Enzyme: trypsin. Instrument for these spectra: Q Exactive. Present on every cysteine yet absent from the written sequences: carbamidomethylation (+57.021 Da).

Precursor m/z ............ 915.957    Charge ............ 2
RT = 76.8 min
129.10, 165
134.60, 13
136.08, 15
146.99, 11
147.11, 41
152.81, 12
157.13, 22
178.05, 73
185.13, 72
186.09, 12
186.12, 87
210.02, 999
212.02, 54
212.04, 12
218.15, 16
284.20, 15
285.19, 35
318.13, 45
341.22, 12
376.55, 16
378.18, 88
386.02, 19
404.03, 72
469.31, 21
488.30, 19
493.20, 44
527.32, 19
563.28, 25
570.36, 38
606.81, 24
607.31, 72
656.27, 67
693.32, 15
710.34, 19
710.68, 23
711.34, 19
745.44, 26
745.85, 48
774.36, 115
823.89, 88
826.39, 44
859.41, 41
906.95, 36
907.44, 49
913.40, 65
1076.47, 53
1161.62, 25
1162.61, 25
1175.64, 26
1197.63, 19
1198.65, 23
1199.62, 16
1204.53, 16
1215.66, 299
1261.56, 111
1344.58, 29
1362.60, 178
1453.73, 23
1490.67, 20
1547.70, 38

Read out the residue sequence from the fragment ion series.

For precursor m/z 915.957 and charge 2+: neutral mass 1829.899 Da.

Series: y; read from: C-terminus; start: water plus a proton (19.018):
y1 147.11: +128.09 = K
y2 218.15: +71.04 = A
y3 378.18: +160.03 = C(+57.02)
y4 493.20: +115.02 = D
y5 656.27: +163.07 = Y
y7 826.39: +170.12 = a gap consistent with A + V, or G + L/I
y8 913.40: +87.01 = S
y9 1076.47: +163.07 = Y
y10 1204.53: +128.06 = Q
y11 1261.56: +57.03 = G
y12 1362.60: +101.04 = T
The whole peptide (MH+) lies 468.31 above the last y ion, matching a gap (residues unknown)

b-ion ladder, read starting at the N-terminus, from a single proton (1.007):
b2 185.13: +184.12 = a gap consistent with A + L/I
b3 284.20: +99.07 = V
b4 341.22: +57.02 = G
b5 469.31: +128.09 = K
b6 570.36: +101.05 = T
b? 1175.64: +605.28 = a gap (residues unknown)
b? 1453.73: +278.09 = a gap consistent with D + Y, or F + M, or M + M(+15.99)
Step from the last b ion to MH+ less water: 359.17 = a gap (residues unknown)

So far the sequence reads <184.12>VGKTGQYS<170.12>YDCAK, with masses in place of the unread parts.

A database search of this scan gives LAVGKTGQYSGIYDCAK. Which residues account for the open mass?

Gap 184.12 -> LA (184.121)
Gap 170.12 -> GI (170.106)
Its calculated mass is 1829.898 Da, and the precursor gives 1829.899.

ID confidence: firm
Assignments:
ion	m/z
y12	1362.60
y1-H2O	129.10
y14++	774.36
y11	1261.56
y3	378.18
y15++	823.89
b2	185.13
y5	656.27
y8	913.40
y9	1076.47
precursor-NH3++	907.44
y13++	745.85
y4	493.20
y7	826.39
y16++	859.41
y1	147.11
y14	1547.70
b6	570.36
precursor-H2O++	906.95
int. VGK	285.19
y12-H2O	1344.58
b12	1175.64
b14	1453.73
a2	157.13
b5	469.31
y13	1490.67
y10	1204.53
y2	218.15
b3	284.20
immonium Y	136.08
b4	341.22